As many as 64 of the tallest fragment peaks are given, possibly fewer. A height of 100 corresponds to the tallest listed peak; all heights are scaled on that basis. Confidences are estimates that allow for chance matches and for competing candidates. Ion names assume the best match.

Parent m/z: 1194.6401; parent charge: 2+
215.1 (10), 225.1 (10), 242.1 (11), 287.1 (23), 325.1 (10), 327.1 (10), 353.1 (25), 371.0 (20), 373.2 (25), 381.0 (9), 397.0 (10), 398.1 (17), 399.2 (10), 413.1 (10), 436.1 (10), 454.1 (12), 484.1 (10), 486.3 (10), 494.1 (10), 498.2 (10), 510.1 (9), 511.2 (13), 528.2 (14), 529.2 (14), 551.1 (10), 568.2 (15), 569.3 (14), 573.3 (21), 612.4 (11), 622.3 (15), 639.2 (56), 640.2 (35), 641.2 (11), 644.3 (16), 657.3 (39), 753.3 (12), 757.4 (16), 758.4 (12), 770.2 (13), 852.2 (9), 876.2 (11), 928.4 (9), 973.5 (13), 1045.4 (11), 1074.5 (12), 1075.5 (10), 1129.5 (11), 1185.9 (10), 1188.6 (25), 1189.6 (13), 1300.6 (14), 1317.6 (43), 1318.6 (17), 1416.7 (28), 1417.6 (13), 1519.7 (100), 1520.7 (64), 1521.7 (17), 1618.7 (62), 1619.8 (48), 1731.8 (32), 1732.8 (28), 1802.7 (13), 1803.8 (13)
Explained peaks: 215.1: a2+; 225.1: b2-H2O+; 242.1: y2-H2O+; 353.1: b3-H2O+; 371.0: b3+; 373.2: y3+; 454.1: b4-H2O+; 486.3: y4+; 568.2: b5-H2O+; 573.3: y5+; 639.2: b6-H2O+; 644.3: y6+; 657.3: b6+; 753.3: b7-NH3+; 757.4: y7+; 770.2: b7+; 973.5: y9+; 1074.5: y10+; 1075.5: y10+ M+1; 1188.6: y11+; 1189.6: y11+ M+1; 1300.6: y12-NH3+; 1317.6: y12+; 1318.6: y12+ M+1; 1416.7: y13+; 1417.6: y13+ M+1; 1519.7: y14+; 1520.7: y14+ M+1; 1618.7: y15+; 1619.8: y15+ M+1; 1731.8: y16+; 1732.8: y16+ M+1
Leading candidate: ELQTNALVCVENTTDLASILIK
How sure: very high, 99%
Bonds covered: 14 of 21
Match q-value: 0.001
Source protein: Titin (TTN, Q8WZ42)
Residues: 27839-27860
Taxon: Homo sapiens

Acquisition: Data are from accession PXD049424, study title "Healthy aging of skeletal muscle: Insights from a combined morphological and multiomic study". Organism(s): Homo sapiens. Experimental condition: material: skeletal muscle biopsy; clinical group: healthy (no neuromuscular disorder); extract: whole tissue protein lysate, tryptic digest. The digesting enzyme was trypsin. Acquired on Orbitrap Fusion Lumos with HCD. Fragment m/z values are accurate only to about 0.5.